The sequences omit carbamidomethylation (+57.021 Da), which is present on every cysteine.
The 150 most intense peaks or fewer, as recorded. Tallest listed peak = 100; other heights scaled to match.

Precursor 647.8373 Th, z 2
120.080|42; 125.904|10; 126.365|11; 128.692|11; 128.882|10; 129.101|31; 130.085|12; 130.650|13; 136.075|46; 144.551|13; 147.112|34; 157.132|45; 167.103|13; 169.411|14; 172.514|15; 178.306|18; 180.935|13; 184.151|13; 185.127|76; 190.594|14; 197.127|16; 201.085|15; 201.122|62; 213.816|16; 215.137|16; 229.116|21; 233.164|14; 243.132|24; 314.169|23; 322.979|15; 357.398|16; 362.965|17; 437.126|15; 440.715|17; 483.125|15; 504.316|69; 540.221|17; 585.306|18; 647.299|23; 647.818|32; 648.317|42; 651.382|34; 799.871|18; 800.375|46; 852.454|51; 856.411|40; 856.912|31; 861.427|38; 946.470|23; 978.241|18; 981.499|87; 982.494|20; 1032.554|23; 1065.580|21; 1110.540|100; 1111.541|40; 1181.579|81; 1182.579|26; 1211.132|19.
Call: IAEESNFPFIK
Match probability: 99%
Runners-up: none
PTMs: none | Elemental formula: C61H91N13O18 | Monoisotopic mass: 1293.6605 Da | Precursor error: -0.4 ppm | Intensity explained: 47% | Species: Homo sapiens | Neutral mass: 1293.660 Da
Annotated peaks: [(1110.540, "y9"), (981.499, "y8"), (1181.579, "y10"), (185.127, "b2"), (504.316, "y4"), (852.454, "y7"), (157.132, "a2"), (120.080, "imm. F"), (1111.541, "y9 M+1"), (651.382, "y5"), (147.112, "y1"), (129.101, "y1-H2O"), (1182.579, "y10 M+1"), (314.169, "b3"), (982.494, "y8 M+1"), (201.085, "int(AE)"), (130.085, "y1-NH3")]

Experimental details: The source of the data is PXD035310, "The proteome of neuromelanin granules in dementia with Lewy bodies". The sample derives from Homo sapiens. Digest: trypsin. Spectra from Orbitrap Fusion Lumos, fragmentation method HCD.